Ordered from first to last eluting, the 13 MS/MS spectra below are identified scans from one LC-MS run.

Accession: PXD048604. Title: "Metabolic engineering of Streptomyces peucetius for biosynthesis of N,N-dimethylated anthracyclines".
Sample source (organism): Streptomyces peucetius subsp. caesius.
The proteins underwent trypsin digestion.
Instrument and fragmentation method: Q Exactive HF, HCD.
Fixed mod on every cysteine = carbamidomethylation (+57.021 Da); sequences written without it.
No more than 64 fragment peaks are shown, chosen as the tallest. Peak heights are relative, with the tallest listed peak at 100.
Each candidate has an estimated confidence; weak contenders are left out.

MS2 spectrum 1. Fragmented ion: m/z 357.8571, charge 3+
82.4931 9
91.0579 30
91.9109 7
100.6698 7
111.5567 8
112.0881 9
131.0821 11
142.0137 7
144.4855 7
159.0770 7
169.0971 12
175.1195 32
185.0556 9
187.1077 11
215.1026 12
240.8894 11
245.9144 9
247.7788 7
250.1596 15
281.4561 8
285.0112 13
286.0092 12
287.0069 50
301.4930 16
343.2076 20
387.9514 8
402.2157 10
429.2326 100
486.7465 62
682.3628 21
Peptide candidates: {"VDSAAERPAR": "very high, 99%"}
Precursor neutral mass: 1070.549 Da
Order taken from the database: S3-E6, P8-A9
Assignments: {"112.0881": "imm R-NH3", "131.0821": "internal SA-CO", "159.0770": "internal SA", "169.0971": "internal PA", "175.1195": "y1", "187.1077": "a2", "215.1026": "b2", "250.1596": "y4++", "343.2076": "y3", "429.2326": "y8++", "486.7465": "y9++", "682.3628": "y6-NH3"}

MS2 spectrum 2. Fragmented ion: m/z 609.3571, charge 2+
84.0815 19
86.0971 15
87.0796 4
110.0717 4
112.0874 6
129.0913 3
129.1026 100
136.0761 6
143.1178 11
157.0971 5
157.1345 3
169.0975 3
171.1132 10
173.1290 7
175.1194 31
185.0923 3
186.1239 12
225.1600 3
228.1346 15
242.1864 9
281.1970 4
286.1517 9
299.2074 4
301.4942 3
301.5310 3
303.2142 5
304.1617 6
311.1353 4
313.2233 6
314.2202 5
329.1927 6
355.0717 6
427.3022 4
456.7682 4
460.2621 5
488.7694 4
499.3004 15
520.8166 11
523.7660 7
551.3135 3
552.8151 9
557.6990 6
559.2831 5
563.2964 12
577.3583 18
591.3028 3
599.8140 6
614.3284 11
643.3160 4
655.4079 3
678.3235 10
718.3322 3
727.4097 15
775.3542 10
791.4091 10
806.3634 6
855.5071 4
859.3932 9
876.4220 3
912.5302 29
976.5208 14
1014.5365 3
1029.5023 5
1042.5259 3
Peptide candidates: {"LKGKLDGIAM(+15.99)R": "very high, 99%"}
Precursor neutral mass: 1216.700 Da
Order taken from the database: G7-M10
Assignments: {"84.0815": "imm K-NH3", "86.0971": "imm L/I", "112.0874": "imm R-NH3", "175.1194": "y1", "225.1600": "b2-NH3", "242.1864": "b2", "281.1970": "b3-H2O", "299.2074": "b3", "314.2202": "internal KGK", "329.1927": "y3-CH4SO", "427.3022": "b4", "456.7682": "y9-CH4SO++", "460.2621": "y8++", "488.7694": "y9++", "499.3004": "y5-CH4SO", "520.8166": "y10-CH4SO++", "552.8151": "y10++", "563.2964": "y5", "577.3583": "parent-CH4SO++", "614.3284": "y6-CH4SO", "655.4079": "b6", "678.3235": "y6", "727.4097": "y7-CH4SO", "791.4091": "y7", "855.5071": "y8-CH4SO", "912.5302": "y9-CH4SO", "976.5208": "y9"}

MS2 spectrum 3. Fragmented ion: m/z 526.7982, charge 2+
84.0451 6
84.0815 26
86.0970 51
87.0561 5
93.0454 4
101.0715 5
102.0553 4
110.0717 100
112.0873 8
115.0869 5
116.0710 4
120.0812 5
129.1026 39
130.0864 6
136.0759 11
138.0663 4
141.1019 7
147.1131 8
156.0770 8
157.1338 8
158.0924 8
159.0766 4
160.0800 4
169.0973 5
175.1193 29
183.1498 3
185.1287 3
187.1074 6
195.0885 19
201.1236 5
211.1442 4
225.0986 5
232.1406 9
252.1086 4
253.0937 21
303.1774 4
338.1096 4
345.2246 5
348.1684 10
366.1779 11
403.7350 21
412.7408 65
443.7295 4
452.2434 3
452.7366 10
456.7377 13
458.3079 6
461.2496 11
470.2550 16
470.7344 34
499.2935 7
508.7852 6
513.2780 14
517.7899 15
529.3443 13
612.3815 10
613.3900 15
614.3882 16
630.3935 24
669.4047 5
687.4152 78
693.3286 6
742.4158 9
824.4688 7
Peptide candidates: {"IDHGTALIGR": "very high, 99%"}
Precursor neutral mass: 1051.582 Da
Order taken from the database: none
Assignments: {"86.0970": "imm L/I", "110.0717": "imm H", "112.0873": "imm R-NH3", "157.1338": "internal AL-CO", "158.0924": "y1-NH3", "159.0766": "internal GT", "175.1193": "y1", "185.1287": "internal AL", "195.0885": "internal HG", "201.1236": "a2", "225.0986": "internal DH-CO", "232.1406": "y2", "253.0937": "internal DH", "345.2246": "y3", "348.1684": "b3-H2O", "366.1779": "b3", "403.7350": "y8-H2O++", "412.7408": "y8++", "458.3079": "y4", "461.2496": "y9-H2O++", "470.2550": "y9++", "517.7899": "parent-H2O++", "529.3443": "y5", "612.3815": "y6-H2O", "630.3935": "y6", "669.4047": "y7-H2O", "687.4152": "y7", "824.4688": "y8"}

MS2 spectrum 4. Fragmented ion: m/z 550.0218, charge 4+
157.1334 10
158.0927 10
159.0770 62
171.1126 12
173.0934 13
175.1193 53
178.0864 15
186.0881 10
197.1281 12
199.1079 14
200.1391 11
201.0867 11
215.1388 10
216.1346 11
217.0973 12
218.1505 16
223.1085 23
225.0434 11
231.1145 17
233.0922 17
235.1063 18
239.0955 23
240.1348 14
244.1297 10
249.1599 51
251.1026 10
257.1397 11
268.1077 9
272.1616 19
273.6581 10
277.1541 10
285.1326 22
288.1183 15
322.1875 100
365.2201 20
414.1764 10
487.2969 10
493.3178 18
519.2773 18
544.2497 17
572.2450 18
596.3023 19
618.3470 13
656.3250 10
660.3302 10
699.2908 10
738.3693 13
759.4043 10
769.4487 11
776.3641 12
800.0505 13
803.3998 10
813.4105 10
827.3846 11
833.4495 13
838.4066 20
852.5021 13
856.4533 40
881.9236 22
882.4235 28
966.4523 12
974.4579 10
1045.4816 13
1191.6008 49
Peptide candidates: {"SALYSAEFHPKENDDKFAK": "very high, 99%"}
Precursor neutral mass: 2196.058 Da
Order taken from the database: S1-A2, A6-E7, F8-H9, P10-K11, E12-D15, A18-K19
Assignments: {"159.0770": "b2", "200.1391": "y2-H2O", "218.1505": "y2", "272.1616": "b3", "288.1183": "internal SAE", "365.2201": "y3", "414.1764": "internal EFH", "493.3178": "y4", "596.3023": "y10++", "656.3250": "y11-NH3++", "738.3693": "y12++", "838.4066": "y14++", "881.9236": "y15++", "882.4235": "y15++ isotope", "966.4523": "y8", "1191.6008": "y10"}

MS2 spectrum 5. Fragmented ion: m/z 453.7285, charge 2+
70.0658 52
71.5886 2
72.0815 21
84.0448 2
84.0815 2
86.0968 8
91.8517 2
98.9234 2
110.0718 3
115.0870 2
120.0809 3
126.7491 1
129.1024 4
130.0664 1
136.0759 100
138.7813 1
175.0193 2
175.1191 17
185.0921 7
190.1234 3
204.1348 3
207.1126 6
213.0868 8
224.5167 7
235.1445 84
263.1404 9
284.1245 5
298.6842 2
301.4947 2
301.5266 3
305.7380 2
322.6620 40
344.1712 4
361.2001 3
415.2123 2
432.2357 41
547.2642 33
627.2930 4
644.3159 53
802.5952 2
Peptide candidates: {"YVPDAWR": "very high, 99%"}
Precursor neutral mass: 905.442 Da
Order taken from the database: Y1-V2
Assignments: {"70.0658": "imm P", "72.0815": "imm V", "136.0759": "imm Y", "175.1191": "y1", "185.0921": "internal PD-CO", "213.0868": "internal PD", "235.1445": "a2", "263.1404": "b2", "284.1245": "internal PDA", "322.6620": "y5++", "344.1712": "y2-NH3", "361.2001": "y2", "415.2123": "y3-NH3", "432.2357": "y3", "547.2642": "y4", "627.2930": "y5-NH3", "644.3159": "y5"}

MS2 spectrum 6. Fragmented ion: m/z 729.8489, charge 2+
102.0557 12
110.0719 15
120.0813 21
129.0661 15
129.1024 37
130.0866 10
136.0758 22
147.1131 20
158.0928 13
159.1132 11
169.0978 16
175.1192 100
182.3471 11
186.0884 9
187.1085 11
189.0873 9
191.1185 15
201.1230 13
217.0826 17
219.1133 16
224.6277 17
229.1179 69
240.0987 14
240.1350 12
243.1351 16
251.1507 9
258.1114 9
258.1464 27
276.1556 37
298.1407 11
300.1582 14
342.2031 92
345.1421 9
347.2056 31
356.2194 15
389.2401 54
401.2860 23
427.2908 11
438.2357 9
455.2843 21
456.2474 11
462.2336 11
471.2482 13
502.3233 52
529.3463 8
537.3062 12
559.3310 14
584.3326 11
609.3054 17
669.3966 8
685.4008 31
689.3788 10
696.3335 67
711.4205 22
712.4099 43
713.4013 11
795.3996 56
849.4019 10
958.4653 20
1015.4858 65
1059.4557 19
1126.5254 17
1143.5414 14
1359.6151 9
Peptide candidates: {"VSEQGYVSFDTAR": "very high, 99%"}
Precursor neutral mass: 1457.683 Da
Order taken from the database: T11-A12
Assignments: {"102.0557": "imm E", "120.0813": "imm F", "136.0758": "imm Y", "158.0928": "y1-NH3", "159.1132": "a2", "169.0978": "b2-H2O", "175.1192": "y1", "187.1085": "b2", "298.1407": "b3-H2O", "345.1421": "internal SEQ", "347.2056": "y3", "462.2336": "y4", "609.3054": "y5", "696.3335": "y6", "795.3996": "y7", "958.4653": "y8", "1015.4858": "y9", "1126.5254": "y10-NH3", "1143.5414": "y10", "1359.6151": "y12"}

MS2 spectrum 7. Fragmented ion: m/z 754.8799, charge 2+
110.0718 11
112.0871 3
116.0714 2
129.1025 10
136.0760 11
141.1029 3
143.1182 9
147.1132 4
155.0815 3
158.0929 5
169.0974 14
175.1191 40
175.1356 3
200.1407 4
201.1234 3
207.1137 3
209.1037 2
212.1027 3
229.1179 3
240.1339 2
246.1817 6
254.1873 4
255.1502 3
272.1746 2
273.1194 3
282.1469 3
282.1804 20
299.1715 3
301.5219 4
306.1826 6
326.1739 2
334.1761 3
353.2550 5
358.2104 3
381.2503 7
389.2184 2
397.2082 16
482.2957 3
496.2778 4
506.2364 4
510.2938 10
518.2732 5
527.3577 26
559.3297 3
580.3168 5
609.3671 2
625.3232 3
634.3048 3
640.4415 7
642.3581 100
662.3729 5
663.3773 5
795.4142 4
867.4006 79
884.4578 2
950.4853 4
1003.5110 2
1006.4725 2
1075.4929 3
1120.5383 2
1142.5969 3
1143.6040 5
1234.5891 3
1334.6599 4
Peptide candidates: {"YADRFVDPGVVDR": "high, 90%"}
Precursor neutral mass: 1507.745 Da
Order taken from the database: Y1-D3, F5-D7, P8-V10, V11-D12
Assignments: {"112.0871": "imm R-NH3", "136.0760": "imm Y", "155.0815": "internal PG", "158.0929": "y1-NH3", "175.1191": "y1", "207.1137": "a2", "273.1194": "y2-NH3", "389.2184": "y3", "506.2364": "b4", "518.2732": "internal DRFV", "580.3168": "y10++", "625.3232": "y6-NH3", "642.3581": "y6", "867.4006": "b7", "1003.5110": "y9", "1120.5383": "b10", "1142.5969": "y10-NH3", "1334.6599": "b12"}

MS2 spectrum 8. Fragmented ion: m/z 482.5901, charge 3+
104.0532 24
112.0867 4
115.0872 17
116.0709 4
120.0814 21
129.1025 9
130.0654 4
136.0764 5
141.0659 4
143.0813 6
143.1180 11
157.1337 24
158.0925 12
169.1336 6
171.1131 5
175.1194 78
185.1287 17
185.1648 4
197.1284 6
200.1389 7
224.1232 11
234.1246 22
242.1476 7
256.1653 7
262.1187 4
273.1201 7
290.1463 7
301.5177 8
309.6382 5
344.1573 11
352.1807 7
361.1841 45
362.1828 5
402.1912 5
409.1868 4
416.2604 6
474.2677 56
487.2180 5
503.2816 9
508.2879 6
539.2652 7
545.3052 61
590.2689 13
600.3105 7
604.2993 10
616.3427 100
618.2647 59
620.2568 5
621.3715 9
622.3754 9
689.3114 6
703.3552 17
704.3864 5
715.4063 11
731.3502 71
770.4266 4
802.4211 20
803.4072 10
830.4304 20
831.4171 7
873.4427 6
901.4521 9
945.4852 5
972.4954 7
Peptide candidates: {"MNRSELVAALADR": "very high, 99%"}
Precursor neutral mass: 1444.748 Da
Order taken from the database: M1-R3, S4-E5
Assignments: {"104.0532": "imm M", "112.0867": "imm R-NH3", "115.0872": "internal AA-CO", "143.0813": "internal AA", "143.1180": "internal VA-CO", "157.1337": "internal AL-CO", "158.0925": "y1-NH3", "171.1131": "internal VA", "175.1194": "y1", "185.1287": "internal AL", "256.1653": "internal AAL", "273.1201": "y2-NH3", "290.1463": "y2", "309.6382": "b5++", "344.1573": "y3-NH3", "361.1841": "y3", "402.1912": "b3", "474.2677": "y4", "545.3052": "y5", "590.2689": "a5", "616.3427": "y6", "618.2647": "b5", "703.3552": "a6", "715.4063": "y7", "731.3502": "b6", "802.4211": "a7", "830.4304": "b7", "901.4521": "b8", "972.4954": "b9"}

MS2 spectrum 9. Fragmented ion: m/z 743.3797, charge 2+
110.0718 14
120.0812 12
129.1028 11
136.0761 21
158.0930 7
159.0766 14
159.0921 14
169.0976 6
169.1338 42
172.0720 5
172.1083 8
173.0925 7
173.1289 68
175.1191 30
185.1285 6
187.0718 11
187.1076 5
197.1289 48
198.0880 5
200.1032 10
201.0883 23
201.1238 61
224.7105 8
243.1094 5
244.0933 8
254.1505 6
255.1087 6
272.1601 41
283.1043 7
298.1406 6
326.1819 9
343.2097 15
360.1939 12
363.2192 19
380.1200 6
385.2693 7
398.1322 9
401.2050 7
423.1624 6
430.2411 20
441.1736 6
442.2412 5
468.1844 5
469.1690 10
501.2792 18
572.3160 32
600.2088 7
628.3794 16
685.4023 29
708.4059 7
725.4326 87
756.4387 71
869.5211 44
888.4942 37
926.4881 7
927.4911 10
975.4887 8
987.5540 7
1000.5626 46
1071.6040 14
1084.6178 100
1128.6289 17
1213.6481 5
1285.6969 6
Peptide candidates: {"DAGNGAMIALAASPAR": "very high, 99%"}
Precursor neutral mass: 1484.745 Da
Order taken from the database: D1-A2, P14-A15
Assignments: {"158.0930": "y1-NH3", "159.0766": "a2", "175.1191": "y1", "187.0718": "b2", "243.1094": "internal AGN", "244.0933": "b3", "326.1819": "y3-NH3", "343.2097": "y3", "398.1322": "b5-NH3", "430.2411": "y4", "468.1844": "b6-H2O", "469.1690": "b6-NH3", "501.2792": "y5", "572.3160": "y6", "600.2088": "b7-NH3", "685.4023": "y7", "756.4387": "y8", "869.5211": "y9", "1000.5626": "y10", "1071.6040": "y11", "1128.6289": "y12"}
Probably co-isolated: SIAEPVYPPGVTVR [z=2] - b2 201.1238, b3 272.1601, b4 401.2050, y6 628.3794, y7 725.4326, y8 888.4942, y10 1084.6178

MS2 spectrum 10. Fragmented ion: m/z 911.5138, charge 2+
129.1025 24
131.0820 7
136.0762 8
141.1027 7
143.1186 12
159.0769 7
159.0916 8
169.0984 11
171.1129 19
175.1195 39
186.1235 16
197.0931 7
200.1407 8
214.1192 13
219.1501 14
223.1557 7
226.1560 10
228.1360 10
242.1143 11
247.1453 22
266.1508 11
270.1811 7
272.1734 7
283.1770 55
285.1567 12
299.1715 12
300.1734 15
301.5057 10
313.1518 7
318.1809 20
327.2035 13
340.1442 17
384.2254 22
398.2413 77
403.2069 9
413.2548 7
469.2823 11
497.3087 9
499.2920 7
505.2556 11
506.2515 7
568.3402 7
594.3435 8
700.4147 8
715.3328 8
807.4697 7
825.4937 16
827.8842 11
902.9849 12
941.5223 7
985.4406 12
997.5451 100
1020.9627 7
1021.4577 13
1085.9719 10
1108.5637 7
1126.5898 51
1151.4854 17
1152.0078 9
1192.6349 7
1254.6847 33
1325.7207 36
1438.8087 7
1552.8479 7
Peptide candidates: {"VAVNLAKEPAEIALGGGGR": "very high, 99%"}
Precursor neutral mass: 1821.013 Da
Order taken from the database: V1-A2, P9-E11, I12-L14
Assignments: {"141.1027": "internal PA-CO", "143.1186": "a2", "169.0984": "internal PA", "171.1129": "b2", "175.1195": "y1", "186.1235": "internal VN-CO", "200.1407": "internal AK", "214.1192": "internal VN", "228.1360": "internal NL", "270.1811": "b3", "285.1567": "internal AVN", "299.1715": "internal NLA", "327.2035": "internal VNL", "384.2254": "b4", "398.2413": "internal AVNL", "403.2069": "y5", "497.3087": "b5", "568.3402": "b6", "700.4147": "y8", "807.4697": "b8-H2O", "825.4937": "b8", "997.5451": "y11", "1108.5637": "y12-H2O", "1126.5898": "y12", "1254.6847": "y13", "1325.7207": "y14", "1438.8087": "y15", "1552.8479": "y16"}

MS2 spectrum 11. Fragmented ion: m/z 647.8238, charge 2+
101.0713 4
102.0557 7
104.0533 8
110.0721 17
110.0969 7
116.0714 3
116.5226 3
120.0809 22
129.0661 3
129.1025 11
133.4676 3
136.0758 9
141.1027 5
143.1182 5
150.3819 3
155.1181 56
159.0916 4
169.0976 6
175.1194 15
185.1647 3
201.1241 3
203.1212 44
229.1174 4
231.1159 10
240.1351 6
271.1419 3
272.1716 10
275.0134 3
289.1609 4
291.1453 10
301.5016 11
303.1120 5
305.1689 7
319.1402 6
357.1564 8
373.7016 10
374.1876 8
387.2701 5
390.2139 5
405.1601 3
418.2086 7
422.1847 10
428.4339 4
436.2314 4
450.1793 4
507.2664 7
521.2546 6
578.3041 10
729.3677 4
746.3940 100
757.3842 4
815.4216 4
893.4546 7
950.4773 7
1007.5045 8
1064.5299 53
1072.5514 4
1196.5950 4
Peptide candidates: {"VMGGGFPAAAFGGR": "very high, 99%"}
Precursor neutral mass: 1293.633 Da
Order taken from the database: V1-M2, P7-A8
Assignments: {"104.0533": "imm M", "120.0809": "imm F", "141.1027": "internal PA-CO", "169.0976": "internal PA", "175.1194": "y1", "203.1212": "a2", "231.1159": "b2", "240.1351": "internal PAA", "289.1609": "y3", "303.1120": "internal MGGG", "319.1402": "internal GGGF", "373.7016": "y8++", "436.2314": "y4", "507.2664": "y5", "578.3041": "y6", "729.3677": "y8-NH3", "746.3940": "y8", "893.4546": "y9", "950.4773": "y10", "1007.5045": "y11", "1064.5299": "y12"}

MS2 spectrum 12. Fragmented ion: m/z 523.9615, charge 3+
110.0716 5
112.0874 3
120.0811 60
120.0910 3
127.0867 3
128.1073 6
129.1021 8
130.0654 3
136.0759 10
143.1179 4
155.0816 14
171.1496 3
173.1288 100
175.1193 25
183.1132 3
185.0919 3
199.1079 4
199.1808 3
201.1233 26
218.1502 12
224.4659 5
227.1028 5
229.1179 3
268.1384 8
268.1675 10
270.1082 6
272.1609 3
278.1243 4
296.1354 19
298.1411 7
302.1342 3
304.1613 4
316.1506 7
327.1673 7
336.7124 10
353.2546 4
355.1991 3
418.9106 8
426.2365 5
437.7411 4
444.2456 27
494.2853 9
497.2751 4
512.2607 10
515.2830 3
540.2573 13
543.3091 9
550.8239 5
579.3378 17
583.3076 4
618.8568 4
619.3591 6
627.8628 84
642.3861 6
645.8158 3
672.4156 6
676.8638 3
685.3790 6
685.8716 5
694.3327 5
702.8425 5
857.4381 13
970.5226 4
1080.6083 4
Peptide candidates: {"SLDPGLLSDEVLRR": "very high, 99%"}
Precursor neutral mass: 1568.863 Da
Order taken from the database: S1-L2, S8-D9, E10-R13
Assignments: {"112.0874": "imm R-NH3", "127.0867": "internal PG-CO", "155.0816": "internal PG", "173.1288": "a2", "175.1193": "y1", "183.1132": "b2-H2O", "201.1233": "b2", "229.1179": "internal LD", "268.1675": "internal PGL", "270.1082": "internal DPG", "298.1411": "b3-H2O", "316.1506": "b3", "336.7124": "y5++", "418.9106": "y11+++", "437.7411": "y7++", "494.2853": "y8++", "550.8239": "y9++", "579.3378": "y10++", "583.3076": "b6", "618.8568": "y11-H2O++", "619.3591": "y11-H2O++ isotope", "627.8628": "y11++", "672.4156": "y5", "676.8638": "y12-NH3++", "685.3790": "y12++", "857.4381": "y7-NH3", "970.5226": "y8-NH3"}

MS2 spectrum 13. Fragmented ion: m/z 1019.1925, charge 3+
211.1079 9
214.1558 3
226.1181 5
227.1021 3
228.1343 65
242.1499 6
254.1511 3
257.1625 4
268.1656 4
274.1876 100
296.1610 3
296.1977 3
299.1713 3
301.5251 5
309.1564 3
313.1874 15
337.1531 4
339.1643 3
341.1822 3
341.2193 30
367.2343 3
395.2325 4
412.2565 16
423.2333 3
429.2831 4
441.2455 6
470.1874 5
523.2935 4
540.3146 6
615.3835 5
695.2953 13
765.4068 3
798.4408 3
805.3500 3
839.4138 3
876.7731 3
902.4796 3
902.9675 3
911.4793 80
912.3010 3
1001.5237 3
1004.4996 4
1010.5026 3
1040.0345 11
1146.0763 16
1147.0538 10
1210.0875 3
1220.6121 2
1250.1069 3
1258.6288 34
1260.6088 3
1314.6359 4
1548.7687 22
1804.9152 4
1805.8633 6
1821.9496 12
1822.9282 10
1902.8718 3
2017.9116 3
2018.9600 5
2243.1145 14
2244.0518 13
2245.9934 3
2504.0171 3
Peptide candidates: {"VQLAQPGAPDAADPETYGFVRQELLDVR": "high, 90%"}
Precursor neutral mass: 3054.556 Da
Order taken from the database: V1-Q2, P6-A8, P9-D10, A11-D13, P14-E23, L24-D26, V27-R28
Assignments: {"211.1079": "b2-NH3", "214.1558": "internal QL-CO", "226.1181": "internal QP", "227.1021": "internal PE", "228.1343": "b2", "242.1499": "internal QL", "257.1625": "y2-NH3", "274.1876": "y2", "313.1874": "internal QLA", "341.2193": "b3", "395.2325": "b4-NH3", "412.2565": "b4", "441.2455": "internal QLAQ", "470.1874": "internal PDAAD", "523.2935": "b5-NH3", "540.3146": "b5", "615.3835": "y5", "902.4796": "y15-H2O++", "902.9675": "y15-NH3++", "911.4793": "y15++", "1040.0345": "y18++", "1146.0763": "y20++", "1250.1069": "y23-NH3++", "1258.6288": "y23++", "1314.6359": "b14-NH3", "1804.9152": "y15-NH3", "1821.9496": "y15"}